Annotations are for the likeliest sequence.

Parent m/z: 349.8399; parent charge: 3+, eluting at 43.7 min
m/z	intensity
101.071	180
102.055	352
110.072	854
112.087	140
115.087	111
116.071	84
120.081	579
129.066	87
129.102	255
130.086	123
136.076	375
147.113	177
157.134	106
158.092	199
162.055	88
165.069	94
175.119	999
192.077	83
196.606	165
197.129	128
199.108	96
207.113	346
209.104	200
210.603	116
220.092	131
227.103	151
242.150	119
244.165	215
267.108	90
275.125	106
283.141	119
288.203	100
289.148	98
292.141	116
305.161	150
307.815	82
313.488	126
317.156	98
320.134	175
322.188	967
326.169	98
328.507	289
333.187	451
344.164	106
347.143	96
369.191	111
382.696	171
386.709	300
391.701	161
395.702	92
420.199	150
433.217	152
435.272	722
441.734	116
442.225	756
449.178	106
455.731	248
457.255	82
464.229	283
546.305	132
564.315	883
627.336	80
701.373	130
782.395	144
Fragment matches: 101.07: immonium Q | 102.06: immonium E | 110.07: immonium H | 112.09: immonium R-NH3 | 120.08: immonium F | 158.09: y1-NH3 | 175.12: y1 | 209.10: int(AH) | 267.11: int(HE) | 283.14: b3-CH4SO | 305.16: y2-NH3 | 322.19: y2 | 328.51: precursor-CH4SO^3 | 344.16: precursor-NH3^3 | 347.14: b3 | 386.71: y6^2 | 420.20: b4-CH4SO | 435.27: y3 | 441.73: y7-H2O^2 | 442.23: y7-NH3^2 | 546.31: y4-H2O | 564.32: y4 | 701.37: y5
Top hit: M[Oxidation]QAHELFR - 99%
Modifications: oxidation on M1 | Backbone bonds with an ion: 6 of 7 | Source protein: Long-chain-fatty-acid--CoA ligase 1 (ACSL1, P33121) | Protein positions: 1-8

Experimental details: Organism(s): Homo sapiens. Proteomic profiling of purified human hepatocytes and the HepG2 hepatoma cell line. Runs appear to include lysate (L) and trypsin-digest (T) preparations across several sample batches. Experimental condition: method: Q Exactive, LC-MS/MS. The enzyme used for digestion was trypsin. Fragment ions were generated by HCD.